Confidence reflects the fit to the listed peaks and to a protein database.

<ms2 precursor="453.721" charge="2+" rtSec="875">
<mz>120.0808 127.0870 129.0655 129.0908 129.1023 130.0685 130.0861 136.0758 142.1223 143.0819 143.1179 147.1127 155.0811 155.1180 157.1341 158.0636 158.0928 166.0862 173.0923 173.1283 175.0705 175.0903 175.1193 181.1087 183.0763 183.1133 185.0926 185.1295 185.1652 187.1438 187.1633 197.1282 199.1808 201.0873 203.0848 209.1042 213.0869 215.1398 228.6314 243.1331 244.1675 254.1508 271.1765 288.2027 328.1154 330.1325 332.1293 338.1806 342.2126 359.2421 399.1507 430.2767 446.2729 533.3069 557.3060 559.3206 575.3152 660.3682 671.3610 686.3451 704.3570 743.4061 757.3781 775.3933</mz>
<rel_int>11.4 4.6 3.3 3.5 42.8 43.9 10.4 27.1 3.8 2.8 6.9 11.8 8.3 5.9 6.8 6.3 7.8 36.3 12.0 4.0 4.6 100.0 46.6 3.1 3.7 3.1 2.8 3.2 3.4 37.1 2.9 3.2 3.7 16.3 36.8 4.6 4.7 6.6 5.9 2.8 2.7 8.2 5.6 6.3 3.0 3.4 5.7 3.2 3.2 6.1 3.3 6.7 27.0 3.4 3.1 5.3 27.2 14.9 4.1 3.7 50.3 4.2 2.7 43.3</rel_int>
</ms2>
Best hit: MAEESAIR (prob. 0.99)
Mods: none; Formula: C36H63N11O14S; Backbone bonds with an ion: 7 of 7; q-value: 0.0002; Neutral mass: 905.427 Da; Order not fixed by the main ion series: none
Ion assignments:
157.1341 → internal AI-CO
158.0928 → y1-NH3
173.0923 → internal AE-CO
175.0903 → a2
175.1193 → y1
183.0763 → internal AE-H2O
185.1295 → internal AI
201.0873 → internal AE
203.0848 → b2
271.1765 → y2-NH3
288.2027 → y2
330.1325 → internal AEE
332.1293 → b3
342.2126 → y3-NH3
359.2421 → y3
446.2729 → y4
557.3060 → y5-H2O
575.3152 → y5
686.3451 → y6-H2O
704.3570 → y6
757.3781 → y7-H2O
775.3933 → y7

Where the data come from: Protease for the digest: trypsin. The instrument was Q Exactive HF, and the fragmentation method was HCD.